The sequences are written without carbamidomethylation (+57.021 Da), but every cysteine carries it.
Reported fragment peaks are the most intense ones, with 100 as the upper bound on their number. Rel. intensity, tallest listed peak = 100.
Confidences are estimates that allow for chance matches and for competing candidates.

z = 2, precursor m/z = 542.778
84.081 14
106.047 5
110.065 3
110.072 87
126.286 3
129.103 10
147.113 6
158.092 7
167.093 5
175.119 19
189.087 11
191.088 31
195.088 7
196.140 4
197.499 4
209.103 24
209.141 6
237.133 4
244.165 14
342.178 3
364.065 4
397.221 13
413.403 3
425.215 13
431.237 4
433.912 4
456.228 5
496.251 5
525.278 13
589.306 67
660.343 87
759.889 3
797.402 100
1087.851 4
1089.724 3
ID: STVHAGTGAAGR (confidence 99%)
Elemental formula: C43H73N17O16
Calculated mass: 1083.5421 Da
Explained intensity: 75%
Backbone bonds with an ion: 6 of 11
Taxon: Streptomyces rimosus
Explained peaks:
175.119,y1 +R
431.237,y5
589.306,y7 +GT
660.343,y8 +A
797.402,y9 +H
189.087,b2 +ST
425.215,b4 +VH
496.251,b5 +A
158.092,y1-NH3
397.221,a4
209.103,int. HA
209.141,int. VH-CO
237.133,int. VH
110.072,imm. H

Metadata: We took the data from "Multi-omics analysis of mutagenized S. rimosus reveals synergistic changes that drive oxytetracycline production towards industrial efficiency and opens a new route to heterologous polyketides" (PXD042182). Material from Streptomyces rimosus subsp. rimosus was analysed. The sample: material: cells. Cleavage enzyme: trypsin. The peptides were measured on Q Exactive HF. These are deconvoluted peaks, so an ion of higher charge, the precursor included, can appear at its 1+ m/z.